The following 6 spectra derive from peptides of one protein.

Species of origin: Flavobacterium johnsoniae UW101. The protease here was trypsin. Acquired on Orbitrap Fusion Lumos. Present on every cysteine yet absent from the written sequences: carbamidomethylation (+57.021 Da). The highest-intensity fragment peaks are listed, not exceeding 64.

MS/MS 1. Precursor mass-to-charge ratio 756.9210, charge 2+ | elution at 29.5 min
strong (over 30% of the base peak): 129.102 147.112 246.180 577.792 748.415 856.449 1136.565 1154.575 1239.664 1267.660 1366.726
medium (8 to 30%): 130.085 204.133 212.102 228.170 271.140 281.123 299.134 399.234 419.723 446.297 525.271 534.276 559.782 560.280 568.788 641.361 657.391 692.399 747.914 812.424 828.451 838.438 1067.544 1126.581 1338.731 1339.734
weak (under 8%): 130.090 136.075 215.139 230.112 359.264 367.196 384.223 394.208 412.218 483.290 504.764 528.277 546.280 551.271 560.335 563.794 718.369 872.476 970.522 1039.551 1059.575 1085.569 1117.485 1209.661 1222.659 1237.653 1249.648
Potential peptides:
* ELREINTPNSIVK, 99%
Interpreted peaks: 129.10 y1-H2O; 130.09 y1-NH3; 147.11 y1; 212.10 PN internal; 215.14 a2; 228.17 y2-H2O; 246.18 y2; 281.12 PNS-H2O internal; 299.13 PNS internal; 359.26 y3; 399.23 b3; 412.22 PNSI internal; 419.72 b7-H2O²⁺; 446.30 y4; 525.27 b9-H2O²⁺; 528.28 b4; 534.28 b9²⁺; 560.34 y5; 568.79 b10-H2O²⁺; 577.79 b10²⁺; 641.36 b5; 657.39 y6; 692.40 y12²⁺; 747.91 p-H2O²⁺; 748.42 p-H2O²⁺ M+1; 828.45 a7; 838.44 b7-H2O; 856.45 b7; 872.48 y8; 1039.55 a9; 1067.54 b9; 1126.58 a10; 1136.57 b10-H2O; 1154.58 b10; 1239.66 a11; 1249.65 b11-H2O; 1267.66 b11; 1338.73 a12; 1339.73 a12 M+1; 1366.73 b12

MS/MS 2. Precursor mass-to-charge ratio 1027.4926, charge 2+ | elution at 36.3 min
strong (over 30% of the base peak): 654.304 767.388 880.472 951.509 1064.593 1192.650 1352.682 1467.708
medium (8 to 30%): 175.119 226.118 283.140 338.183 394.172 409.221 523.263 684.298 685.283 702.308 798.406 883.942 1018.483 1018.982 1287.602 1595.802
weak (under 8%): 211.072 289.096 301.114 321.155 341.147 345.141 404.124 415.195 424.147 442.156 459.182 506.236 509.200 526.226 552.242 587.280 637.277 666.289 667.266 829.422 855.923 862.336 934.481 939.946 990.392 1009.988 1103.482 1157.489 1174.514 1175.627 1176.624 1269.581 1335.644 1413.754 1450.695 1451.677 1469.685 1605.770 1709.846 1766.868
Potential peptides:
* ASEGNKDCQLALLMNAYR, 99%
Interpreted peaks: 175.12 y1; 289.10 CQ internal; 301.11 EGN internal; 321.16 y2-NH3; 338.18 y2; 345.14 b4; 404.12 DCQ internal; 409.22 y3; 415.20 GNKD internal; 442.16 b5-NH3; 459.18 b5; 506.24 y4-NH3; 523.26 y4; 552.24 b10²⁺; 587.28 b6; 637.28 y5-NH3; 654.30 y5; 684.30 b7-H2O; 685.28 b7-NH3; 702.31 b7; 767.39 y6; 798.41 y13²⁺; 862.34 b8; 880.47 y7; 883.94 y15²⁺; 934.48 y8-NH3; 939.95 y16-NH3²⁺; 951.51 y8; 990.39 b9; 1018.48 p-H2O²⁺; 1018.98 p-NH3²⁺; 1064.59 y9; 1103.48 b10; 1157.49 b11-NH3; 1174.51 b11; 1175.63 y10-NH3; 1176.62 y10-NH3 M+1; 1192.65 y10; 1269.58 b12-H2O; 1287.60 b12; 1352.68 y11; 1450.70 y12-NH3; 1467.71 y12; 1595.80 y13; 1709.85 y14; 1766.87 y15

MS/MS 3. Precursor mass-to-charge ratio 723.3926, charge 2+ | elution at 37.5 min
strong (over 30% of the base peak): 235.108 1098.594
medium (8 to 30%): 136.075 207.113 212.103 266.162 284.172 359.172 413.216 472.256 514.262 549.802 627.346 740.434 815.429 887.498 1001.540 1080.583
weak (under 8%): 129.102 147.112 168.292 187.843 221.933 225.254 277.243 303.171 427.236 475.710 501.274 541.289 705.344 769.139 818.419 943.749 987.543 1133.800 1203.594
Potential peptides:
* YAIPNFLLTEHK, 99%
Interpreted peaks: 129.10 y1-H2O; 136.08 immonium Y; 147.11 y1; 207.11 a2; 212.10 PN internal; 235.11 b2; 266.16 y2-H2O; 284.17 y2; 359.17 PNF internal; 413.22 y3; 427.24 b4-H2O; 472.26 IPNF internal; 501.27 y8²⁺; 514.26 y4; 541.29 y9-NH3²⁺; 549.80 y9²⁺; 627.35 y5; 740.43 y6; 887.50 y7; 1001.54 y8; 1080.58 y9-H2O; 1098.59 y9

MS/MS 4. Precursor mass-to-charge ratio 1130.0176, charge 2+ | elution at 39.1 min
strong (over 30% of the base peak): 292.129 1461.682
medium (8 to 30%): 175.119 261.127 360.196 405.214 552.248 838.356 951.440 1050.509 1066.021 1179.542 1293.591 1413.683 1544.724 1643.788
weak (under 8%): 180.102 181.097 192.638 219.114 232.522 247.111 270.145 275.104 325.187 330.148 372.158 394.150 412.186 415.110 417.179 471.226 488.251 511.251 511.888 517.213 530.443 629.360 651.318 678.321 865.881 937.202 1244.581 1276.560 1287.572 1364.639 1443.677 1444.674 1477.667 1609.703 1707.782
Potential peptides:
* YQLM[Oxidation]VM[Oxidation]PANEVICSGMIDR, 99%
Interpreted peaks: 175.12 y1; 219.11 M[Oxidation]V-CO internal; 247.11 M[Oxidation]V internal; 261.13 LM[Oxidation] internal; 275.10 b2-NH3; 292.13 b2; 360.20 LM[Oxidation]V internal; 394.15 M[Oxidation]VM[Oxidation] internal; 405.21 b3; 412.19 PANE internal; 417.18 GMID internal; 488.25 b4-CH4SO; 511.25 PANEV internal; 552.25 b4; 651.32 b5; 678.32 y6; 838.36 y7; 951.44 y8; 1050.51 y9; 1179.54 y10; 1276.56 y11-NH3; 1293.59 y11; 1364.64 y12; 1443.68 y13-H2O; 1444.67 y13-H2O M+1; 1461.68 y13; 1544.72 y14-CH4SO; 1643.79 y15-CH4SO; 1707.78 y15

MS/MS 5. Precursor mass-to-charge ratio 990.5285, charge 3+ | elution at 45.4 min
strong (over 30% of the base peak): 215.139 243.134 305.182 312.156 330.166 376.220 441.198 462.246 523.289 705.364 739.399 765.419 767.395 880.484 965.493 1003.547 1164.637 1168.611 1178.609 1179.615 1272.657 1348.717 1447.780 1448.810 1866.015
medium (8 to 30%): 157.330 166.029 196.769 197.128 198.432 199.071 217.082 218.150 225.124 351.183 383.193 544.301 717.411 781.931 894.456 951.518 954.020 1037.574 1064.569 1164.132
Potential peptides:
* ELSELAPLHNPAHLVGINVAEEIFASAK, 99%
Interpreted peaks: 199.07 SE-H2O internal; 215.14 a2; 217.08 SE internal; 218.15 y2; 225.12 b2-H2O; 243.13 b2; 305.18 y3; 312.16 b3-H2O; 330.17 b3; 376.22 y4; 441.20 b4-H2O; 462.25 PLHN internal; 523.29 y5; 705.36 b13²⁺; 765.42 y7; 894.46 y8; 965.49 y9; 1064.57 y10; 1164.13 y22²⁺; 1164.64 y22²⁺ M+1; 1178.61 y11; 1272.66 b12; 1348.72 y13; 1447.78 y14; 1866.02 y18

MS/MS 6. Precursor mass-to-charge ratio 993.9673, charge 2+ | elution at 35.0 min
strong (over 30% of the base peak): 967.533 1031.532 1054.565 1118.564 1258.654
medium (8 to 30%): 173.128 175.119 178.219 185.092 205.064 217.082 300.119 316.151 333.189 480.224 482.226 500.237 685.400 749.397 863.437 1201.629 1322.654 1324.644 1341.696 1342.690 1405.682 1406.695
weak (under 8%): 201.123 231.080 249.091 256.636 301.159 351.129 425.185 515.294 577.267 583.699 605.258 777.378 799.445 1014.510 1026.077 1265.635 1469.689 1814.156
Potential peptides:
* SIDTTM[Oxidation]GFSPANGLVM[Oxidation]GTR, 99%
Interpreted peaks: 173.13 a2; 175.12 y1; 185.09 SP internal; 201.12 b2; 205.06 M[Oxidation]G internal; 217.08 DT internal; 231.08 TM[Oxidation]-H2O internal; 249.09 TM[Oxidation] internal; 316.15 b3; 333.19 y3; 480.22 y4; 500.24 b5-H2O; 515.29 y5-CH4SO; 685.40 y7-CH4SO; 749.40 y7; 799.45 y8-CH4SO; 863.44 y8; 967.53 y10-CH4SO; 1014.51 y10-NH3; 1031.53 y10; 1054.57 y11-CH4SO; 1118.56 y11; 1201.63 y12-CH4SO; 1258.65 y13-CH4SO; 1265.64 y12; 1322.65 y13; 1405.68 y14-CH4SO; 1406.70 y14-CH4SO M+1; 1469.69 y14

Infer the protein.
Acetate kinase (ackA, A5FE24).

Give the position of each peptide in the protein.
YQLMVMPANEVICSGMIDR (15-33), ELSELAPLHNPAHLVGINVAEEIFASAK (114-141), YAIPNFLLTEHK (161-172), SIDTTMGFSPANGLVMGTR (219-237), ASEGNKDCQLALLMNAYR (286-303), ELREINTPNSIVK (360-372).

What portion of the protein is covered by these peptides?
The coverage comes to 109 of 394 residues, or 28%.